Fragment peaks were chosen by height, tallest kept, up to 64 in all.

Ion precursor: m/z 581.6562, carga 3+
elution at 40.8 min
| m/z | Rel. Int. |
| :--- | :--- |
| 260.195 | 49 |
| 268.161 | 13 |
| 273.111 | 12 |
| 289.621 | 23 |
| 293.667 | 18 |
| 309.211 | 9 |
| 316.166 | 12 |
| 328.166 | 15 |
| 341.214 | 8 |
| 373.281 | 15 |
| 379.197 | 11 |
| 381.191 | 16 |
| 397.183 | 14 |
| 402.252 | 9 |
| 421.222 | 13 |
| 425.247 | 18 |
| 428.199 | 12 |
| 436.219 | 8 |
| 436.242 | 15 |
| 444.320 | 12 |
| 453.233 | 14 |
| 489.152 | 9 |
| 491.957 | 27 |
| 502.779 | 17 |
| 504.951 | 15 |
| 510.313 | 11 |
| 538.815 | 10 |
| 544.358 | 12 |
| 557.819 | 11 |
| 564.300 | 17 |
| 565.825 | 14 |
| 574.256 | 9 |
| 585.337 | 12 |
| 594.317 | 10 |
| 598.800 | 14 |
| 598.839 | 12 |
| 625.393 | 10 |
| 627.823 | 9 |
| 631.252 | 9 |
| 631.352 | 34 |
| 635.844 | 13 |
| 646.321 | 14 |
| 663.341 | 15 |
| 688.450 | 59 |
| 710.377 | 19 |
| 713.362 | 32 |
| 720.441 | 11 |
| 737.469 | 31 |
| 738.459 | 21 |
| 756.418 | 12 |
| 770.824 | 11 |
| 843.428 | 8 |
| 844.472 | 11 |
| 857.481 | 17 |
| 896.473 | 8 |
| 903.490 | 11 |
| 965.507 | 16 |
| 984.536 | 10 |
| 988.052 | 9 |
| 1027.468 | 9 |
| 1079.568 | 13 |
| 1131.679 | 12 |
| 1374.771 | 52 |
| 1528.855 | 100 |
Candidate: DVGPLMGKEQPFAILK
Probability: 0.99
Formula: C80H131N19O22S
Calculated mass: 1741.9437 Da
Share of listed intensity explained: 33%
Cleavages seen: 8 of 15
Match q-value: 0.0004
Protein match: 30S ribosomal protein S1 (CCNA_03702, A0A0H3CCW5)
What each peak is:
* 260.195 = y2
* 316.166 = int(PFA)
* 373.281 = y3
* 444.320 = y4
* 565.825 = y10^2
* 631.352 = y11^2
* 688.450 = y6
* 756.418 = y14-NH3^2
* 1374.771 = y12
* 1528.855 = y14

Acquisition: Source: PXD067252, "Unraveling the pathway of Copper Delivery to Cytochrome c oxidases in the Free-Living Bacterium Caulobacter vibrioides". Sample species: Caulobacter vibrioides NA1000. Cleavage enzyme: trypsin. MS used: timsTOF Pro.